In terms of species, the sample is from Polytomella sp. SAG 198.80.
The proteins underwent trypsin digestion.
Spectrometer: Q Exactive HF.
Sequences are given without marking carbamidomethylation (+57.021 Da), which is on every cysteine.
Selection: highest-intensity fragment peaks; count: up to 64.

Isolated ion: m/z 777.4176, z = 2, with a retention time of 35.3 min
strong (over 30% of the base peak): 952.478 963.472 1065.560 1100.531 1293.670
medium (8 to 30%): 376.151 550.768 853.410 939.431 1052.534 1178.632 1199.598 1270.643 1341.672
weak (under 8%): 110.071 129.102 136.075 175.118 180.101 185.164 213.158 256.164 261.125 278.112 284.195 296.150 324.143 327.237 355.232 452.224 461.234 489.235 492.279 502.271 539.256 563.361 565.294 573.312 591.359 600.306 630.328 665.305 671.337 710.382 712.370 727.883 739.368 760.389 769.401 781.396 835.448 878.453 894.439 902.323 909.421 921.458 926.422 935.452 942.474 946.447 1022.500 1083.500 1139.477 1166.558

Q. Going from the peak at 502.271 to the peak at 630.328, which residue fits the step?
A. The spacing of 128.057 matches glutamine (Q), whose residue mass is 128.059.

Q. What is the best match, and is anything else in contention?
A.
  VLAAVHWFQNNVR (prob. 99%)

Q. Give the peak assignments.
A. y1 175.12, y4 502.27, y5 630.33, y7 963.47, y8 1100.53, y8(2+) 550.77, y9 1199.60, y9(2+) 600.31, y10 1270.64, y11 1341.67, y11(2+) 671.34, y12(2+) 727.88, b2 213.16, b3 284.20, b4 355.23, b6 591.36, y7-NH3 946.45, y8-NH3 1083.50, a2 185.16, a4 327.24, a6 563.36, int. LAA 256.16, int. HW-CO 296.15, int. HW 324.14, imm H 110.07